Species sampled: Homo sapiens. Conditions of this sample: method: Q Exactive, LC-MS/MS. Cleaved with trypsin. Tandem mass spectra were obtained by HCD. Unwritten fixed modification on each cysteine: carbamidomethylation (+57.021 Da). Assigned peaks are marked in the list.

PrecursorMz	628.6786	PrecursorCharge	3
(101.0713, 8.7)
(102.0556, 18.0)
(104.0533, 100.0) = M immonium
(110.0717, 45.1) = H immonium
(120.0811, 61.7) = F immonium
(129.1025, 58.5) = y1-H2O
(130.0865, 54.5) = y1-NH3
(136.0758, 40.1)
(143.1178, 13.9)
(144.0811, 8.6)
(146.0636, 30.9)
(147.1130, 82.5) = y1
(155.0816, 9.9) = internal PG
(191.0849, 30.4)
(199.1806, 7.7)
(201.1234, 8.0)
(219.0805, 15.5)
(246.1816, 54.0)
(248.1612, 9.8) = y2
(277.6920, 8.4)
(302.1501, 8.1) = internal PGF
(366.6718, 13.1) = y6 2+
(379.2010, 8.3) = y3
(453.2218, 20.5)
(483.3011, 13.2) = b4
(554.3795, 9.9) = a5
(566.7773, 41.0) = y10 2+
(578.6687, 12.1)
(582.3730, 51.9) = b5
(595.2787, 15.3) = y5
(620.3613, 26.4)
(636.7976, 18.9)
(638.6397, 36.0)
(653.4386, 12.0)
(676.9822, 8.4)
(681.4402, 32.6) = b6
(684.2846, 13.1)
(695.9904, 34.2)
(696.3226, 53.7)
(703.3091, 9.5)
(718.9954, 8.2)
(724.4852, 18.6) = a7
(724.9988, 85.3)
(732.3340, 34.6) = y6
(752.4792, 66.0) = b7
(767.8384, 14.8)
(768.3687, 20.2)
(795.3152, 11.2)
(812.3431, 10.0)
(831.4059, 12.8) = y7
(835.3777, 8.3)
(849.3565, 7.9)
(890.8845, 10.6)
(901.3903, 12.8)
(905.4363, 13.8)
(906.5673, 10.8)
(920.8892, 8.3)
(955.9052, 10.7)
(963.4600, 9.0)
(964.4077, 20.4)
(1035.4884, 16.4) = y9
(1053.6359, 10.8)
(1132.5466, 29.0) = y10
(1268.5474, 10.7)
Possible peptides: {"IRVNVVAPGFVHTDMTK": "near certain, 99%"}
Modifications: none; Elemental formula: C84H138N24O23S; Calculated mass: 1883.0087 Da; Error: +2.8 ppm; Matched intensity: 51%; Bond coverage: 11 of 16; Source protein: 3-oxoacyl-[acyl-carrier-protein] reductase (CBR4, Q8N4T8); Organism: Homo sapiens